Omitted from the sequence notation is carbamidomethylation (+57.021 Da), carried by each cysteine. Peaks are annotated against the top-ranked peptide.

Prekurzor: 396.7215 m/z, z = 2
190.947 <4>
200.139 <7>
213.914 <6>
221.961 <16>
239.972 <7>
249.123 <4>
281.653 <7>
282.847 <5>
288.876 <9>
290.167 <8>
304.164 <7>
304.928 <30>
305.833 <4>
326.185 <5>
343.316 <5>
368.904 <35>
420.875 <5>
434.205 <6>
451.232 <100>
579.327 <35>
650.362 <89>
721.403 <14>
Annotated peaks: y2 at 304.164 | y3 at 451.232 | y4 at 579.327 | y4++ at 290.167 | y5 at 650.362 | y6 at 721.403 | y3-NH3 at 434.205 | y4-NH3++ at 281.653 | internal AK at 200.139
Putative peptide: AAAKFER [almost certain, 99%]
PTMs: none; Elemental formula: C35H57N11O10; Mass error: -0.7 ppm; Explained intensity: 67%; Bonds covered: 5 of 6; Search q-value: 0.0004; From protein: Ribonuclease pancreatic (RNASE1, P61823); Protein's organism: Bos taurus

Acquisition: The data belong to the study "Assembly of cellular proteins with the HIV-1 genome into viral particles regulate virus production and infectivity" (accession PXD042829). The sample was taken from Homo sapiens. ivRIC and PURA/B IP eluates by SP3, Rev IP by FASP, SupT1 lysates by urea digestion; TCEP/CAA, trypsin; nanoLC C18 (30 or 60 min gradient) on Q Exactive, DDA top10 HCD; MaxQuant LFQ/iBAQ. Conditions of this sample: strain: SupT1; material: virion RNA interactome capture eluate (oligo(dT) capture of purified viral particles). Cleavage enzyme: trypsin. The mass spectrometer used for acquisition was Q Exactive. Where isotope peaks gave a fragment's charge, it was converted to its singly charged m/z.